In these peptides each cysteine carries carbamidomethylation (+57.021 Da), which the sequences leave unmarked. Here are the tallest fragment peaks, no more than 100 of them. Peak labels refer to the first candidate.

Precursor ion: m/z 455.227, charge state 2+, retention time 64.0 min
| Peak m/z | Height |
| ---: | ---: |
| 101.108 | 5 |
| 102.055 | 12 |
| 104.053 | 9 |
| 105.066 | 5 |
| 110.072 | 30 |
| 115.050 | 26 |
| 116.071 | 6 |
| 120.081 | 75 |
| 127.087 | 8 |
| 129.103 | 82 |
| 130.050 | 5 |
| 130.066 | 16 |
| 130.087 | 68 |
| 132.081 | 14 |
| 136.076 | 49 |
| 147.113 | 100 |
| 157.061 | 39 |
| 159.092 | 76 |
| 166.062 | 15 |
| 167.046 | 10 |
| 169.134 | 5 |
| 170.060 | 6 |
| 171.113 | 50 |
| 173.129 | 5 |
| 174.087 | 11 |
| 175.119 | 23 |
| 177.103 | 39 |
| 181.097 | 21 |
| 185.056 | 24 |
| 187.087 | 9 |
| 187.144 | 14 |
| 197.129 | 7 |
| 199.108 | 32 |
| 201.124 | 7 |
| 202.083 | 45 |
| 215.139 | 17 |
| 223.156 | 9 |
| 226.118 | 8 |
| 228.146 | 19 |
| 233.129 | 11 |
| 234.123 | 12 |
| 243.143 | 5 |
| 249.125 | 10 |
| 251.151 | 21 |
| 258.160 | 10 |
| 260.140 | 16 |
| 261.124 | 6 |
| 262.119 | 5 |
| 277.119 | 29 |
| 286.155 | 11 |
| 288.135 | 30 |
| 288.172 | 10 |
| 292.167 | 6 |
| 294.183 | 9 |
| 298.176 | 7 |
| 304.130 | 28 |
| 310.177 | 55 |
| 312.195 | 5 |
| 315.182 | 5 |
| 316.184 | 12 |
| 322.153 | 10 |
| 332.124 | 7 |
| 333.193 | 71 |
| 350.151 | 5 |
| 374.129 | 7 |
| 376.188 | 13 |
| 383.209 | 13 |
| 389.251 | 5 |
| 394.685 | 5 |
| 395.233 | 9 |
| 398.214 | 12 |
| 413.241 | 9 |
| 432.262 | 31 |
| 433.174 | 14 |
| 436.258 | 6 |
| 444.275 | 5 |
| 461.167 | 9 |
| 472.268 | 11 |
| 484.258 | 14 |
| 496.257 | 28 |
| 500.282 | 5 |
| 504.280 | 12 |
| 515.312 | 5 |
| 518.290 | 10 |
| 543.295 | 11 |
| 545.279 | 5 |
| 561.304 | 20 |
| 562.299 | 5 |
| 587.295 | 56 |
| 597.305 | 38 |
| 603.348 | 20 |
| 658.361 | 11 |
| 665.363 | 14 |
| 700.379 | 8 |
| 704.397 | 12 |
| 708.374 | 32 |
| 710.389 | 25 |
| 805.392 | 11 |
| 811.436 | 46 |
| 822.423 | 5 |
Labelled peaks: y(1) +K at 147.113; y(2) +W at 333.193; y(3) +V at 432.262; y(4) +E at 561.304; y(5) +F at 708.374; y(6) +N at 822.423; b(2) +SN at 202.083; y(1)-H2O at 129.103; y(1)-NH3 at 130.087; y(2)-H2O at 315.182; y(4)-H2O at 543.295; y(6)-NH3 at 805.392; b(2)-NH3 at 185.056; b(3)-NH3 at 332.124; b(4)-NH3 at 461.167; a(2) at 174.087; int(FEV) at 376.188; K immonium at 101.108; E immonium at 102.055; F immonium at 120.081; W immonium at 159.092
Best hit: SNFEVWK (99%)
Chemical formula: C43H60N10O12; Calculated monoisotopic mass: 908.4392 Da; Explained intensity: 37%; Backbone bonds with an ion: 6 of 6; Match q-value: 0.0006; Order not fixed by the main ion series: none
Looks chimeric with: RAPFDLFENKK, charge 3, m/z 455.58; its peaks: b(2) at 228.146; y(3) at 389.251; b(4) at 472.268; b(5) at 587.295; y(5) at 665.363; b(6) at 700.379

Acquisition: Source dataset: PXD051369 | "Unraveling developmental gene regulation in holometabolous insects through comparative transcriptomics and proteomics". The specimen is from Bombyx mori. Digestion was done with trypsin. The instrument in this experiment was Orbitrap Exploris 480; ions were fragmented by HCD.